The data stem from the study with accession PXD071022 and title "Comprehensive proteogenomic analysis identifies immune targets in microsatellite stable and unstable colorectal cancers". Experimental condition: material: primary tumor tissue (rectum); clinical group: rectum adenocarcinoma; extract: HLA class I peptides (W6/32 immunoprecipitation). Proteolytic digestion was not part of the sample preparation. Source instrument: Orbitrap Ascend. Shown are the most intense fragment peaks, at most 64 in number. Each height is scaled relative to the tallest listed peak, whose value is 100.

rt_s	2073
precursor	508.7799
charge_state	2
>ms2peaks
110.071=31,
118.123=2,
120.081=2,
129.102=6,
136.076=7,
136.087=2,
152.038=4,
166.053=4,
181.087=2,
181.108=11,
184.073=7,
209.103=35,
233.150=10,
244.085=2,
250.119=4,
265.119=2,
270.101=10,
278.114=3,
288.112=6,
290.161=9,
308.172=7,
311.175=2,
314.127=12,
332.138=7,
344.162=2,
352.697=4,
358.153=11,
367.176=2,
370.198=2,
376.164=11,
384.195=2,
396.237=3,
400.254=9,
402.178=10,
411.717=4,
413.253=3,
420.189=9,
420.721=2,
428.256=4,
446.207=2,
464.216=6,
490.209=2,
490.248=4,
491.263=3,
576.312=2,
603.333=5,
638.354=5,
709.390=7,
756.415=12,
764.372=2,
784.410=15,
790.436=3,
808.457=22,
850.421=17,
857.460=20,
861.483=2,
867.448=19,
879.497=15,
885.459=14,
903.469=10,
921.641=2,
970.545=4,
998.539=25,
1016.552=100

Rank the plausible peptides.
HAVAKNYTL
Probability correct: 99%

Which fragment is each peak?
H immonium (110.071), Y immonium (136.076), a2 (181.108), b2 (209.103), y2 (233.150), b3-H2O (290.161), b3 (308.172), b6++ (311.175), b7-NH3++ (384.195), int VAKN (413.253), b6-H2O (603.333), y5 (638.354), y6 (709.390), a7 (756.415), b7 (784.410), y7 (808.457), a8 (857.460), y8-H2O (861.483), b8-H2O (867.448), y8 (879.497), b8 (885.459), precursor (1016.552)

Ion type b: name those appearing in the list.
b2, b3, b6, b7 and b8.

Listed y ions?
y2, y5, y6, y7 and y8.

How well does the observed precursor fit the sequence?
Theoretical m/z 508.7798; mass error +0.2 ppm.